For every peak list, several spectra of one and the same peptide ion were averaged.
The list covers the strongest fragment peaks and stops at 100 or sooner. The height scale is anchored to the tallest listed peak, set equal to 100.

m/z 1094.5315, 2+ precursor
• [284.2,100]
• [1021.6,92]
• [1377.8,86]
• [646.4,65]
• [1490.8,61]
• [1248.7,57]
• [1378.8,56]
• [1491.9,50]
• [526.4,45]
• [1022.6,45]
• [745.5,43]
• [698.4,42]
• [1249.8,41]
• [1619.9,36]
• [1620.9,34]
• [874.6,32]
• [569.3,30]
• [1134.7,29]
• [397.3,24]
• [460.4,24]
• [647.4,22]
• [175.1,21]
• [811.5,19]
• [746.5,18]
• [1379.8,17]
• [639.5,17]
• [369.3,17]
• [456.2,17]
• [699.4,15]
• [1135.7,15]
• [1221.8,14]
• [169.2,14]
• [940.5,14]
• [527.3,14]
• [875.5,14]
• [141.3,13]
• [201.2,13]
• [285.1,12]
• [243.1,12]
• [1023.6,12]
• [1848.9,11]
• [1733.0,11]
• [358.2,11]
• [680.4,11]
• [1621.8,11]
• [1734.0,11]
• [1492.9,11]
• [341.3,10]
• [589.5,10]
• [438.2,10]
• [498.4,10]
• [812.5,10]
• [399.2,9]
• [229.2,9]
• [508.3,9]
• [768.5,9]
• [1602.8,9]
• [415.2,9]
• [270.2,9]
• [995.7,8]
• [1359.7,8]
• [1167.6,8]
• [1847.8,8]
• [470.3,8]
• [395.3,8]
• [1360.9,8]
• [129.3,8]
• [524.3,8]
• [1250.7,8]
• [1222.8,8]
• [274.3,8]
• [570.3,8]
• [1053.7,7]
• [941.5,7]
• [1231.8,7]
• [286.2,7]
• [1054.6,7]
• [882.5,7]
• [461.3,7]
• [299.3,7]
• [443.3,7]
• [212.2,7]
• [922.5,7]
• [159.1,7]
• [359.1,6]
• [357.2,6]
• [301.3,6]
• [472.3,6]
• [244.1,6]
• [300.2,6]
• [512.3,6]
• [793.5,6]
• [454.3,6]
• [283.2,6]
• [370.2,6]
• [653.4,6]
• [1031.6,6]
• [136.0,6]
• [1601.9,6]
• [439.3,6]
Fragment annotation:
mz,ion
175.1,y1
274.3,y2
460.4,y3
589.5,y4
646.4,y5
745.5,y6
874.6,y7
1021.6,y8
1134.7,y9
1248.7,y10
1377.8,y11
1490.8,y12
1619.9,y13
1733.0,y14
270.2,b3
341.3,b4
456.2,b5
569.3,b6
698.4,b7
811.5,b8
940.5,b9
1054.6,b10
1167.6,b11
443.3,y3-NH3
1231.8,y10-NH3
1359.7,y11-H2O
1601.9,y13-H2O
1602.8,y13-NH3
438.2,b5-H2O
680.4,b7-H2O
793.5,b8-H2O
922.5,b9-H2O
159.1,W immonium
461.3,y3 13C
570.3,b6 13C
647.4,y5 13C
699.4,b7 13C
746.5,y6 13C
812.5,b8 13C
875.5,y7 13C
941.5,b9 13C
1022.6,y8 13C
1135.7,y9 13C
1249.8,y10 13C
1360.9,y11-H2O 13C
1378.8,y11 13C
1491.9,y12 13C
1620.9,y13 13C
1734.0,y14 13C
Candidates:
* GDPADLEIENIFEVGEWVR (very strong, 99%)
Intensity explained: 66%
Residues whose order the peaks leave open: G1-P3

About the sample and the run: The sample derives from Zea mays. The peptide ions were fragmented by HCD. Fragment tolerance: 0.5 m/z.